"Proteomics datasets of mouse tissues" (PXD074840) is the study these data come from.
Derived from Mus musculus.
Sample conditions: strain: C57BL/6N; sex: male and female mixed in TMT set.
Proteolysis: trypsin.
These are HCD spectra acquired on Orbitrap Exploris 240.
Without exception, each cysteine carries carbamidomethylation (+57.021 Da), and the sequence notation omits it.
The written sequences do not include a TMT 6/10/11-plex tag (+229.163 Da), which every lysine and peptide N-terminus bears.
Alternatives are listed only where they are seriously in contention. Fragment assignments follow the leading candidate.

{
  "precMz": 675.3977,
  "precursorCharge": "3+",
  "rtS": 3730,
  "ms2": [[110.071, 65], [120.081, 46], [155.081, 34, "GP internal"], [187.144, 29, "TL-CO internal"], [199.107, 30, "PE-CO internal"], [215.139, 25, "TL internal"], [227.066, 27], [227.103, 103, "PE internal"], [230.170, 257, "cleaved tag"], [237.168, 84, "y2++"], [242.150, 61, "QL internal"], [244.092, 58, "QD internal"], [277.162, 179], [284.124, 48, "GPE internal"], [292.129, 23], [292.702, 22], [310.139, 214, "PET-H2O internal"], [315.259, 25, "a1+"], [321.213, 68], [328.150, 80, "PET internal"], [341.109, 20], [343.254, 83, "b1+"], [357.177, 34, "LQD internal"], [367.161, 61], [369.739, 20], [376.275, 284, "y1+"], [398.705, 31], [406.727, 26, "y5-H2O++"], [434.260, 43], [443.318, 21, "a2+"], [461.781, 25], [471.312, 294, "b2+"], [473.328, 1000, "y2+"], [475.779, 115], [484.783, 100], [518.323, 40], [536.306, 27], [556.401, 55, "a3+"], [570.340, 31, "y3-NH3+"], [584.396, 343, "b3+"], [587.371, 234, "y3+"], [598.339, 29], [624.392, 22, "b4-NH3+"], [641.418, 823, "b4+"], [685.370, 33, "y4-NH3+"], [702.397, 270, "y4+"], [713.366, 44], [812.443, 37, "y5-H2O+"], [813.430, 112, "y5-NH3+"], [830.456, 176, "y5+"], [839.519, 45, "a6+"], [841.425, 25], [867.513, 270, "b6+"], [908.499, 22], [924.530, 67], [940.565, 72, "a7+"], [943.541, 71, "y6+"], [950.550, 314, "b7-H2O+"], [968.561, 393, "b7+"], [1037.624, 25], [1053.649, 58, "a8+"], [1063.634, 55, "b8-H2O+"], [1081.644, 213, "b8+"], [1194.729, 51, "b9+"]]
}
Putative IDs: {"LQLGPETLLQDNPK": "confident, 99%"}
Modified residues: only the fixed ones
Chemical formula: C85[13C]8H156N20[15N]2O27
Calculated mass: 2023.1719 Da
Intensity explained: 85%
Protein match: Alpha-methylacyl-CoA racemase (Amacr, O09174)
Residues: 87-100
Protein's organism: Mus musculus
Measured neutral mass: 2023.171 Da
Order not fixed by the main ion series: P5-E6